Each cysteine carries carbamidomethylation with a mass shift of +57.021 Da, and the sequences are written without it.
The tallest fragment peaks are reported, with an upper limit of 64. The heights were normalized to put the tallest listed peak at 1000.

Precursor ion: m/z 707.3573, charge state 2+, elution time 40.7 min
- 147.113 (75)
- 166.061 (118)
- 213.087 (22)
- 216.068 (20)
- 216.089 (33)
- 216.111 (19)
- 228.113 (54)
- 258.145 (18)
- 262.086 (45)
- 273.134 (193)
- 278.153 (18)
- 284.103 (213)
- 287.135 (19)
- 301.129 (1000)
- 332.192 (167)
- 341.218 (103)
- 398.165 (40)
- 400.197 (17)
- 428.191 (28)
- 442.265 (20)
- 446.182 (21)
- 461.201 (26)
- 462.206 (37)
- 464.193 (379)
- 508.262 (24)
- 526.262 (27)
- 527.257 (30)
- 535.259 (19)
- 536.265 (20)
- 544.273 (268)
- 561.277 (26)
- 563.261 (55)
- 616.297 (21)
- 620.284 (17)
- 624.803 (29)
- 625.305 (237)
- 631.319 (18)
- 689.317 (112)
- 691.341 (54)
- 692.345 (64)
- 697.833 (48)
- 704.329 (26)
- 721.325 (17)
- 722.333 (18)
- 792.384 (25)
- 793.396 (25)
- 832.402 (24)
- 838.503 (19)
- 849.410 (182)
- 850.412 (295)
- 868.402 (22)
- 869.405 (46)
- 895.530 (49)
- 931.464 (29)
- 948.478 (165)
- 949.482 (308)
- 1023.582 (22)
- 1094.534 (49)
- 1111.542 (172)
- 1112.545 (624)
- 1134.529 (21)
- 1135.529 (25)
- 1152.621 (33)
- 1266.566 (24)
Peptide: TCEQGPSIVTPPK
Estimated confidence: 75%
Observed mass: 1412.700 Da
Peak annotations: 341.218 (y3), 147.113 (y1), 895.530 (y9), 262.086 (b2), 1152.621 (y11), 1023.582 (y10), 442.265 (y4), 838.503 (y8)

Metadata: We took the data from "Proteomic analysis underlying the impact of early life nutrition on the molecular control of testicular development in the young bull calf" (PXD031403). The material is from Bos taurus. The digestion used trypsin. These are HCD spectra acquired on Q Exactive.